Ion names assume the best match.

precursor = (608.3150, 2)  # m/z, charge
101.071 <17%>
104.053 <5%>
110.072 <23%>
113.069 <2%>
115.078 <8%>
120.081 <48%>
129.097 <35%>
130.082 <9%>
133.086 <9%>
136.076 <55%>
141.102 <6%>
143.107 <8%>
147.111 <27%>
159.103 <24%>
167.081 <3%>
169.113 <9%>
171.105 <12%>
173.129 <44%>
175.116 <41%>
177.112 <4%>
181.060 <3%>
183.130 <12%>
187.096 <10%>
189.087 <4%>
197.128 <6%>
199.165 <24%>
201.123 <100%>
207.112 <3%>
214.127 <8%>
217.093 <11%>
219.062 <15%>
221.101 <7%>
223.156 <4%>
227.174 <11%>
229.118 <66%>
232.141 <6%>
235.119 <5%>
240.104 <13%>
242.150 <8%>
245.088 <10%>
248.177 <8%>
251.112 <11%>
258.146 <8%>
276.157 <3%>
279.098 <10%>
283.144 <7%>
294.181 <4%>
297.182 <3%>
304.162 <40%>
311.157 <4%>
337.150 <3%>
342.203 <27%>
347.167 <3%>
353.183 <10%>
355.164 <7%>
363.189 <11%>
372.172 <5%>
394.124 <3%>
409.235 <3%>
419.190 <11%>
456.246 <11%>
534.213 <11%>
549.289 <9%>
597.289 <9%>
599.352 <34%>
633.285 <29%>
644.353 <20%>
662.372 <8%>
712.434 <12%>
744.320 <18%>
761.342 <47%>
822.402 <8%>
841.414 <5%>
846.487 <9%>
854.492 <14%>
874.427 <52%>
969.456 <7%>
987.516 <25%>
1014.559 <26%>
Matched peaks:
Imm-Q	101.07
a2+	201.12
b2+	229.12
y2+	304.16
b3+	342.20
y6-H2O++	372.17
y3+	419.19
internal-LQVD	456.25
y4+	534.21
y5+	633.29
y6-NH3+	744.32
y6+	761.34
y7+	874.43
y8+	987.52
Putative peptide: DILLQVDDER, near certain
Theoretical neutral mass: 1214.6143 Da
Precursor mass error: +1.0 ppm
Intensity explained: 37%
Backbone bonds with an ion: 7 of 9
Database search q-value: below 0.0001
Protein: Myosin-9 (MYH9, P14105)
Protein's organism: Gallus gallus
Observed mass: 1214.615 Da

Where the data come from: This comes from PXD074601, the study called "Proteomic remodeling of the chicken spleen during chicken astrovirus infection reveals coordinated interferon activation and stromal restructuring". The sample material stems from Gallus gallus. Sample details: strain: specific-pathogen-free White Leghorn; material: spleen; time: 4 days post-infection. Digestion enzyme: trypsin. The instrument was Q Exactive.